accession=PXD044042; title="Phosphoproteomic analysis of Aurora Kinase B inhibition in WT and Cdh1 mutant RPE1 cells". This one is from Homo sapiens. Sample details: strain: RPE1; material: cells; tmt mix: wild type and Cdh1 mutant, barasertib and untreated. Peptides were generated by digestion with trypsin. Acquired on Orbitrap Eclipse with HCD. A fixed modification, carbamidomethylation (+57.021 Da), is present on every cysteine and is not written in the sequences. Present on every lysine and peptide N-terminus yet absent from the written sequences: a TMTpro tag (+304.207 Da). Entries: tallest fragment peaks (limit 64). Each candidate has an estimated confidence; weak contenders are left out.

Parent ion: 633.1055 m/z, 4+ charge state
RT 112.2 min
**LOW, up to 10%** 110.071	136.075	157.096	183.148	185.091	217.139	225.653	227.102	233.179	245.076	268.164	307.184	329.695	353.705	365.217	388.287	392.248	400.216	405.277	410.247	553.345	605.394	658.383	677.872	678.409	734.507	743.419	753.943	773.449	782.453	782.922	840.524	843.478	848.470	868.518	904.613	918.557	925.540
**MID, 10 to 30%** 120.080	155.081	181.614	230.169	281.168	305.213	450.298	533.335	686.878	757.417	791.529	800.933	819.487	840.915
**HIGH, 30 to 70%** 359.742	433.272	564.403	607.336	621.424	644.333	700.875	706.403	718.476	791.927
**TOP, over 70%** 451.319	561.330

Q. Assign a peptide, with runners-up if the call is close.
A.
1. STNVIVDSGGFDELGGLLK | secure

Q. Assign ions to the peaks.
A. {"451.319": "y1", "564.403": "y2", "734.507": "y4", "791.529": "y5", "904.613": "y6", "392.248": "b1", "607.336": "b3", "706.403": "b4", "819.487": "b5", "918.557": "b6", "678.409": "a4", "120.080": "imm. F", "305.213": "tag ion"}

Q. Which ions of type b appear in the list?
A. b1, b3, b4, b5 and b6.

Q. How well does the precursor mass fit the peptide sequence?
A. Against the calculated m/z of 633.1069, the error is -2.1 ppm.

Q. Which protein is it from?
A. Phosphatidylinositol-binding clathrin assembly protein (PICALM, Q13492), residues 497 to 515.